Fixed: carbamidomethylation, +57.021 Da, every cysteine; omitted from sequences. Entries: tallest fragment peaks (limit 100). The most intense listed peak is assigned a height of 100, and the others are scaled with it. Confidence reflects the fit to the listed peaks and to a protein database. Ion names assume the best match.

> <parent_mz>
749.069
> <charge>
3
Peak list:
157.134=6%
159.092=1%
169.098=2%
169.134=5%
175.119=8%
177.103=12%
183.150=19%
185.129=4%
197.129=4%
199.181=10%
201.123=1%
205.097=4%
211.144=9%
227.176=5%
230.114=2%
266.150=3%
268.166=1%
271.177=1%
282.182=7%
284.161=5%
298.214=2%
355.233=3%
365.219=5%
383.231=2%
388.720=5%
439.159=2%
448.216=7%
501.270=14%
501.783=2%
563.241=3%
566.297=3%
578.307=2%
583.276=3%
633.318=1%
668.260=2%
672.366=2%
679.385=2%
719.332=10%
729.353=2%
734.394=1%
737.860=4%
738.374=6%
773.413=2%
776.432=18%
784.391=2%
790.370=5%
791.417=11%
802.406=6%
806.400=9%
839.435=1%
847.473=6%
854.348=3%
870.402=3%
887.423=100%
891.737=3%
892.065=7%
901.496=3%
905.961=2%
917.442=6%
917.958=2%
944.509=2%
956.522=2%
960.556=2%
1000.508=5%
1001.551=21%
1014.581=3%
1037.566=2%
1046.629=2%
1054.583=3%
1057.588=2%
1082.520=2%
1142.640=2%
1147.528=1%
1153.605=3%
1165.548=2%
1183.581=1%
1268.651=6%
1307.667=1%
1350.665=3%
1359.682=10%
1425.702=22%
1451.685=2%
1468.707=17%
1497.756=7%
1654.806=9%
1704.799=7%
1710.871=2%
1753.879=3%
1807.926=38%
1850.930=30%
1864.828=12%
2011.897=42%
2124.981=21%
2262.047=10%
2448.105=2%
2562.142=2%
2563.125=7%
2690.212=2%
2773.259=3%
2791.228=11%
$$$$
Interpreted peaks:
157.134,a_2
185.129,b_2
282.182,b_3
501.270,y_5
672.366,y_6
784.391,y_14++
1451.685,y_13-NH3
1468.707,y_13
1654.806,y_15
1753.879,y_16
1850.930,y_17
Putative peptide: ALPLPVSVPSHCALMK[Carbamyl]PAADK (prob. 0.30); or ALPLPVSVPSHCALMKPAADK[Carbamyl] (prob. 0.05)

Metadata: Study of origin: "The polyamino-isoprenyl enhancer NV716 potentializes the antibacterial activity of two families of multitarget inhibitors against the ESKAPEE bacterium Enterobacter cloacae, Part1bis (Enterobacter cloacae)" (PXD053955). The biological source of the sample is Enterobacter cloacae. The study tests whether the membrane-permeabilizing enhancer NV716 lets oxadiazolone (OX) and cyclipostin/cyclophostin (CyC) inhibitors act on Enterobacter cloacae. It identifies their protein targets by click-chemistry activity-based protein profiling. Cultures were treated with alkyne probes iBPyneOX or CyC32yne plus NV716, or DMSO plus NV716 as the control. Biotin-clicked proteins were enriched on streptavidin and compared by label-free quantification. Experimental condition: strain: ATCC 23355; material: cell lysate; extract: streptavidin enrichment of click-labelled proteins. The enzyme used for digestion was trypsin. Mass spectrometer: Q Exactive Plus. Processing: isotope clusters collapsed and converted to charge 1; other peaks left as measured.